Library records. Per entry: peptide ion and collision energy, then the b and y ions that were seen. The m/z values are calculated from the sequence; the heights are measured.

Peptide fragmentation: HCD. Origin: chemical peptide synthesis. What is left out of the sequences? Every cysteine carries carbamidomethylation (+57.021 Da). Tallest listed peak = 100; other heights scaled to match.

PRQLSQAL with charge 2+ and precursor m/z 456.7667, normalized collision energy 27
710.394   100 b6
355.701   74 b6++
391.219   60 b7++
781.432   60 b7
203.139   54 y2
132.102   44 y1
495.304   37 b4
582.336   32 b5
382.220   26 b3
254.161   8 b2
291.672   7 b5++
418.230   5 y4
331.198   4 y3
248.156   3 b4++
815.473   3 y7
659.372   1 y6
531.314   1 y5

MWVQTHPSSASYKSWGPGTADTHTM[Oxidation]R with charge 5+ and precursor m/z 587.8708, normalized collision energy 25
318.127   100 b2
331.158   62 y5++
718.329   45 y20+++
580.262   41 y11++
551.751   23 y10++
716.817   22 y13++
575.267   17 y15+++
673.301   14 y12++
423.202   12 y3
840.384   12 y23+++
797.698   12 y22+++
560.261   12 y4
417.195   11 b3
764.015   10 y21+++
280.634   9 y4++
776.336   8 y6
780.865   8 y14++
322.154   8 y2
1076.990   7 y20++
520.912   6 y14+++
424.190   6 y7++
388.671   6 y6++
661.309   5 y5
656.967   5 y18+++
696.991   5 b19+++
783.361   4 b6
873.407   4 y24+++
503.225   4 y9++
604.277   4 y16+++
392.184   4 b6++
563.261   3 b10++
644.302   3 b17+++
175.119   3 y1
368.170   3 y10+++
478.214   2 y13+++
212.105   2 y3++
474.714   2 y8++

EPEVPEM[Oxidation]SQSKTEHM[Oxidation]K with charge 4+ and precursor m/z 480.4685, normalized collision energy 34
488.887   100 y12+++
227.103   38 b2
661.297   30 y5
294.148   26 y2
546.261   22 y9++
684.300   21 y11++
147.113   21 y1
619.779   21 y10++
732.827   16 y12++
431.207   16 y3
876.424   10 y7
438.716   9 y7++
455.214   7 b4
560.250   7 y4
552.266   5 b5
331.152   5 y5++
1091.515   4 y9
789.392   4 y6
502.745   4 y8++
395.200   3 y6++
681.309   3 b6
221.104   3 y5+++
456.536   2 y11+++

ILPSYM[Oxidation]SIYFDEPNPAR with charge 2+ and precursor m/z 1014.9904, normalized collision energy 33
1108.506   100 y9
901.906   66 y15++
554.305   47 y5
683.347   47 y6
945.442   44 y8
1308.622   42 y11
798.374   28 y7
1221.590   20 y10
343.209   14 y3
1455.657   11 y12
227.175   10 b2
175.119   8 y1
1802.805   7 y15
1705.753   6 y14
958.448   5 y16++
1618.721   5 y13
808.391   2 b7
457.252   2 y4
721.359   1 b6
809.864   1 y13++
921.475   1 b8
246.156   1 y2
728.332   1 y12++
574.324   1 b5
411.260   1 b4
324.228   1 b3

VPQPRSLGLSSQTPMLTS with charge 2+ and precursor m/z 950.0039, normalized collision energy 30
1351.733   100 b13
548.275   68 y5
676.370   35 b13++
1250.685   35 b12
724.896   27 b14++
790.417   25 b15++
948.562   22 b9
625.846   19 b12++
1035.595   17 b10
1122.627   15 b11
649.323   14 y6
197.128   13 b2
1477.768   12 y14
1574.821   12 y15
207.098   11 y2
320.182   11 y3
325.187   11 b3
1579.826   10 b15
778.457   9 b7
835.478   7 b8
104.052   3 imm M

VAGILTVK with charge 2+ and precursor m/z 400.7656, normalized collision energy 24
630.419   100 y6
701.456   74 y7
171.113   34 b2
460.313   11 y4
347.229   7 y3
228.134   4 b3
246.181   3 y2
573.397   3 y5
147.113   2 y1
351.231   1 y7++
341.218   1 b4
555.350   1 b6
287.202   1 y5++
315.713   1 y6++
454.302   1 b5

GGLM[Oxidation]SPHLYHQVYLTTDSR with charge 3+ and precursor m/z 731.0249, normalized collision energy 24
262.151   100 y2
855.421   67 y7
619.293   61 b11++
668.827   59 b12++
865.436   41 y14++
692.357   38 y6
908.952   36 y15++
750.359   35 b13++
579.273   33 y5
954.489   27 y8
965.462   26 b17++
982.470   21 y16++
228.134   20 b3
375.170   19 b4
806.901   16 b14++
816.910   14 y13++
691.839   14 y11++
175.119   14 y1
610.307   12 y10++
1082.548   12 y9
1109.520   11 b10
748.381   9 y12++
857.424   9 b15++
478.226   8 y4
555.263   8 b10++
809.397   7 b8
462.202   7 b5
377.178   5 y3
972.461   5 b9

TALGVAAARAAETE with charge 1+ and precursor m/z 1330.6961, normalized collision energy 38
343.198   100 b4
811.478   57 b9
173.092   53 b2
442.266   50 b5
1082.595   47 b12
286.176   32 b3
513.303   30 b6
584.340   25 b7
676.326   19 y6
747.363   19 y7
1229.648   18 y13
249.108   18 y2
1183.643   17 b13
818.400   17 y8
655.377   17 b8
148.060   13 y1
889.437   12 y9
953.553   10 b11
882.516   10 b10
1045.527   9 y11

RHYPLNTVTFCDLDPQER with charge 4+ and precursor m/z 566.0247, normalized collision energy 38
529.273   100 y4
457.231   20 b3
441.733   19 b7++
265.140   14 y4++
644.300   13 y5
175.119   12 y1
391.209   12 b6++
432.220   9 y3
781.410   9 b6
667.367   8 b5
882.458   7 b7
294.167   6 b2
229.119   6 b3++
541.791   5 b9++
981.526   5 b8
872.411   4 y7
304.162   4 y2
334.187   4 b5++
757.384   3 y6
1082.574   3 b9
277.645   2 b4++
491.267   2 b8++
1229.643   2 b10
1032.442   2 y8
615.325   1 b10++
554.283   1 b4

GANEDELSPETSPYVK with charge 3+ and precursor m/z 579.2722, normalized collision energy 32
506.297   100 y4
129.066   69 b2
460.740   67 y8++
920.472   66 y8
147.113   62 y1
616.221   51 b6
243.109   36 b3
729.305   35 b7
694.377   34 y6
246.181   27 y2
1007.504   22 y9
823.420   18 y7
372.151   17 b4
593.329   17 y5
487.178   16 b5
253.652   8 y4++
816.337   8 b8
409.245   8 y3

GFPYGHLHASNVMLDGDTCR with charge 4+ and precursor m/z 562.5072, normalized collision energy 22
640.812   100 b12++
706.332   66 b13++
723.273   46 y6
608.246   27 y5
836.357   24 y7
591.278   18 b11++
681.644   13 y18+++
436.197   12 y3
418.682   12 y7++
551.224   8 y4
762.874   7 b14++
820.388   6 b15++
362.140   6 y6++
205.097   6 b2
534.257   3 b10++
335.150   2 y2

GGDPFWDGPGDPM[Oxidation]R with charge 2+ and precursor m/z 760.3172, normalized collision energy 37
419.207   100 y3
745.330   37 y7
327.130   26 b4
860.357   19 y8
474.198   18 b5
175.119   18 y1
230.077   12 b3
688.308   12 y6
1046.436   10 y9
660.278   8 b6
115.050   4 b2
1193.504   3 y10
775.305   3 b7
591.255   2 y5
534.234   2 y4
645.782   1 y11++
322.154   1 y2
373.169   1 y7++
832.326   1 b8
523.722   1 y9++
1290.557   1 y11

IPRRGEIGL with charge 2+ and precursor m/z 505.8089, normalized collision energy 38
449.267   100 y8++
355.209   16 b6++
189.123   9 y2
132.102   5 y1
440.262   5 b8++
644.373   3 y6
897.526   3 y8
262.177   2 b4++
411.751   1 b7++
290.688   1 b5++
400.741   1 y7++
367.245   1 b3
800.474   1 y7
302.207   1 y3
211.144   1 b2
709.410   1 b6
879.516   1 b8
523.346   1 b4